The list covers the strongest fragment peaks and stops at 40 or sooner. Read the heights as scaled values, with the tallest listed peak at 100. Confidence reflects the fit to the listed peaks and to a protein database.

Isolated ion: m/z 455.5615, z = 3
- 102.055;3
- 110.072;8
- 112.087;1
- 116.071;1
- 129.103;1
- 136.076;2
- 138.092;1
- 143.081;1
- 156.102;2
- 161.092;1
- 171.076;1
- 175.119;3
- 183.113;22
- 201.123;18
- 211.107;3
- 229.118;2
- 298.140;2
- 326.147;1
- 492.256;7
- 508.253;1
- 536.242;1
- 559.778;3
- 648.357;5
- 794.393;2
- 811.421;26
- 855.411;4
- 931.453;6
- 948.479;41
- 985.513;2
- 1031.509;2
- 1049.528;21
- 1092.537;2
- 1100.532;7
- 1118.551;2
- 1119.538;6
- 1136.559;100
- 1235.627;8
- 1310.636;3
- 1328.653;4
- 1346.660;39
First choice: EVSTHYRPYGR
How sure: 0.99
Other possibilities: none close
PTMs: none; Molecular formula: C60H89N19O18; Error: -0.5 ppm; Explained intensity: 75%; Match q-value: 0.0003; From protein: 3-keto-disaccharide hydrolase domain-containing protein (NEMVEDRAFT_v1g246689, A7SQ30); Position in protein: 170-180; Protein's organism: Nematostella vectensis; Measured neutral mass: 1363.663 Da; Residues the ladder does not order: P8-G10
Interpreted peaks: 102.06 is a_1; 110.07 is imm H; 112.09 is imm R-NH3; 136.08 is imm Y; 175.12 is y_1; 201.12 is a_2; 211.11 is b_2-H2O; 229.12 is b_2; 298.14 is b_3-H2O; 326.15 is internal STH; 492.26 is y_4; 536.24 is b_5-H2O; 559.78 is y_9-H2O++; 648.36 is y_5; 794.39 is y_6-NH3; 811.42 is y_6; 855.41 is b_7-H2O; 931.45 is y_7-NH3; 948.48 is y_7; 1031.51 is y_8-H2O; 1049.53 is y_8; 1118.55 is y_9-H2O; 1119.54 is y_9-NH3; 1136.56 is y_9; 1235.63 is y_10

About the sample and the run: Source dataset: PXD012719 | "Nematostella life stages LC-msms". Organism of origin: Nematostella vectensis. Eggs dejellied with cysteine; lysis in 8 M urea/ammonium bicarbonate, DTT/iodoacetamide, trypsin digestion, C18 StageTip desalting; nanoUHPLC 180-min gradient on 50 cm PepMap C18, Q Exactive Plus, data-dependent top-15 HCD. Proteolytic enzyme: trypsin. Multiply charged fragments may be listed at their singly charged m/z, since the data were charge-deconvoluted.